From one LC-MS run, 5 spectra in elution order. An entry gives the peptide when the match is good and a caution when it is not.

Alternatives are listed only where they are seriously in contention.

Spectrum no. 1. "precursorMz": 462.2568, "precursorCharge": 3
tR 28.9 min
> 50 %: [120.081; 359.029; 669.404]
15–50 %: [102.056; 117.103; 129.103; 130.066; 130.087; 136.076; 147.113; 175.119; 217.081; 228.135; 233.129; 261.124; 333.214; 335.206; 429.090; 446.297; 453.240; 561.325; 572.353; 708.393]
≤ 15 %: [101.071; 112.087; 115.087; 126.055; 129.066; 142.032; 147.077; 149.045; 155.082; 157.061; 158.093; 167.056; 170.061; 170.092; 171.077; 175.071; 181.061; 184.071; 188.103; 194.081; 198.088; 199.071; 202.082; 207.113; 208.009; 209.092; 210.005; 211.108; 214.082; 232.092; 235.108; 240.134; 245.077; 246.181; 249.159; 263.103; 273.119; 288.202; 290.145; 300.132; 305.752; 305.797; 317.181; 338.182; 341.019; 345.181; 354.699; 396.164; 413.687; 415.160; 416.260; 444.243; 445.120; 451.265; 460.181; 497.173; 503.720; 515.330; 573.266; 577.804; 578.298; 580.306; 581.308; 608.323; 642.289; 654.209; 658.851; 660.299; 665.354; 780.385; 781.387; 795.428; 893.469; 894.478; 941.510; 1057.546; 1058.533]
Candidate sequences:
* SSGLVSNAPGVQIR, secure, 99%
Formula: C58H101N19O20
Theoretical neutral mass: 1383.7470 Da
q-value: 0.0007
Protein's organism: Homo sapiens
Observed mass: 1383.749 Da
Fragment annotation: 101.071 (imm(Q)), 112.087 (imm(R-NH3)), 147.077 (a2), 157.061 (b2-H2O), 158.093 (y1-NH3), 175.071 (b2), 175.119 (y1), 214.082 (b3-H2O), 232.092 (b3), 288.202 (y2), 317.181 (a4), 335.206 (y6^2+), 345.181 (b4), 416.260 (y3), 444.243 (b5), 515.330 (y4), 572.353 (y5), 669.404 (y6), 941.510 (y9)
Looks chimeric with: QSFDLSVK (2+), giving 147.113 (y1), 246.181 (y2), 333.214 (y3), 446.297 (y4), 561.325 (y5), 708.393 (y6), 795.428 (y7)

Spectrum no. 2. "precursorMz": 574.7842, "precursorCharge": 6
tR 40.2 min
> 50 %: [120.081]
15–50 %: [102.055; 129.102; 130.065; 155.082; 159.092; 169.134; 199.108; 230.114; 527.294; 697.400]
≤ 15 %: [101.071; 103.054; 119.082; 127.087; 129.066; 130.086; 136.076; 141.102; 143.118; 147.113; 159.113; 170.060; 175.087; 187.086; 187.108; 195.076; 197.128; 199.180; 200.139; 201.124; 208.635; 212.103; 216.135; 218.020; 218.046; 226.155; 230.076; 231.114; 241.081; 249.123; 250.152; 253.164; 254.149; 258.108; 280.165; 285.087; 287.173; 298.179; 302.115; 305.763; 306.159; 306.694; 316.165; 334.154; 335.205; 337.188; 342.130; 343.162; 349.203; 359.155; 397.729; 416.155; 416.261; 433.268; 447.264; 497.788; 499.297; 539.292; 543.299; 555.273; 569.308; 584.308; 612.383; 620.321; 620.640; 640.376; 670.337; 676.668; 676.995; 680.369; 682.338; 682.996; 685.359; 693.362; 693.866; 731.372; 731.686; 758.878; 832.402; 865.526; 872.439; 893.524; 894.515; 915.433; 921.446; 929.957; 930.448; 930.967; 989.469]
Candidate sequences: unidentified
Observed mass: 3442.662 Da

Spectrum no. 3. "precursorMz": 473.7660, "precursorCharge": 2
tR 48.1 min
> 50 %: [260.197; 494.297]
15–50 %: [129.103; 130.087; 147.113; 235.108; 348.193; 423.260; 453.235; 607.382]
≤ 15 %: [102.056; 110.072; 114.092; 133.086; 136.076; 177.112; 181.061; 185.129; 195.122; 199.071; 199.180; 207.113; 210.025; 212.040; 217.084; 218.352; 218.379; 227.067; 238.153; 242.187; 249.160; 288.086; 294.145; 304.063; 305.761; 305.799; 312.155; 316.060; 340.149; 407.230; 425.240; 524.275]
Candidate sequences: no peptide assigned
Observed mass: 945.517 Da

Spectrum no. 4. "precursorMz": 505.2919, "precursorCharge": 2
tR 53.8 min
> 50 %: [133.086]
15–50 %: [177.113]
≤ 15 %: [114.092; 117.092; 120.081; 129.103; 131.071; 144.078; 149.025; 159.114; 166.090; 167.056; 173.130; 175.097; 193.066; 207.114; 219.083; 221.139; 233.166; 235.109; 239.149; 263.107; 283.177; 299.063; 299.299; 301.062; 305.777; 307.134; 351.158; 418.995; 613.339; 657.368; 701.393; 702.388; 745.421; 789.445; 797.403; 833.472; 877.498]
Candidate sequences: none found
Observed mass: 1008.569 Da

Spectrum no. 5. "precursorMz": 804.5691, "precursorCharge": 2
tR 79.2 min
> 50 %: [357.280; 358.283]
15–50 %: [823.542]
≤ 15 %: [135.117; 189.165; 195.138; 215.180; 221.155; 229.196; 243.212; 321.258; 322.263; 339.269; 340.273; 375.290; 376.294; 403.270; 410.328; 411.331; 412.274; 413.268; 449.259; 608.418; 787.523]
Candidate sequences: no reliable match
Observed mass: 1607.124 Da

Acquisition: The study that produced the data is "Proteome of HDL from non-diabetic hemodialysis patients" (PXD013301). This one is from Homo sapiens. The study characterises the protein composition of HDL particles isolated from plasma of non-diabetic hemodialysis patients and compares it with HDL from healthy potential kidney donors. Label-free quantification identifies HDL proteins that are more or less abundant in hemodialysis patients. Recorded for this sample: material: HDL from plasma; clinical group: healthy control (potential kidney donor). Digestion of the proteins employed trypsin. Spectra were acquired on Q Exactive.